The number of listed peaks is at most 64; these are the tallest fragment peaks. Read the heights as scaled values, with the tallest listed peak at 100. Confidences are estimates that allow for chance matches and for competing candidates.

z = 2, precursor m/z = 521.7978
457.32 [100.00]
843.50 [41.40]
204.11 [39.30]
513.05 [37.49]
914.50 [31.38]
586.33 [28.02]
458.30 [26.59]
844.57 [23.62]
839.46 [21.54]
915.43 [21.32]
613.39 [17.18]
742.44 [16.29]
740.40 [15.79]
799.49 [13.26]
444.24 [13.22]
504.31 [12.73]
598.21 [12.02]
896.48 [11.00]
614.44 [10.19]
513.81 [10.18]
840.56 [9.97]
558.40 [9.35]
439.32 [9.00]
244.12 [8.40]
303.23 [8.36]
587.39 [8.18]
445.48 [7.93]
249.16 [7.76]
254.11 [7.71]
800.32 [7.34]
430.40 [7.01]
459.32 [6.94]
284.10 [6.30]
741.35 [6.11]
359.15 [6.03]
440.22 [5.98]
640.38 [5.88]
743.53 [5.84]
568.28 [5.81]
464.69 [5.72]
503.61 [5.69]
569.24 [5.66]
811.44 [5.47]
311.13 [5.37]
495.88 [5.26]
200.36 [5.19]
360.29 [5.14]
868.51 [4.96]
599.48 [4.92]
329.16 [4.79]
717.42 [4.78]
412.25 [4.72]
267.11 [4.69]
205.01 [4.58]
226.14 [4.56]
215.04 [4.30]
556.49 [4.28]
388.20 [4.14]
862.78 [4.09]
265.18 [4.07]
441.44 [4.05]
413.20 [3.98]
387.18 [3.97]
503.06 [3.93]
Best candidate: KATEGVPGVGK (near certain, 99%)
Elemental formula: C45H79N13O15 | Theoretical neutral mass: 1041.5819 Da | Error: -0.8 ppm | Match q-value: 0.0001 | Protein: (thale cress) hypothetical protein (At1g64850, A0A178WGJ4) | Species: Arabidopsis thaliana | Order taken from the database: P7-G8
Labelled peaks: 204.11 y2, 303.23 y3, 457.32 y5, 556.49 y6, 613.39 y7, 742.44 y8, 843.50 y9, 914.50 y10, 244.12 b5++, 586.33 b6, 740.40 b8, 839.46 b9, 896.48 b10, 439.32 y5-H2O, 284.10 b3-NH3, 412.25 b4-H2O, 568.28 b6-H2O, 811.44 a9, 868.51 a10, 513.05 parent-H2O++, 458.30 y5 isotope, 587.39 b6 isotope, 741.35 b8 isotope, 743.53 y8 isotope, 840.56 b9 isotope, 844.57 y9 isotope, 915.43 y10 isotope

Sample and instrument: Species: Arabidopsis thaliana. Enzyme used for proteolysis: trypsin. Measured on Orbitrap Fusion (HCD). Fragment tolerance: 0.5 m/z.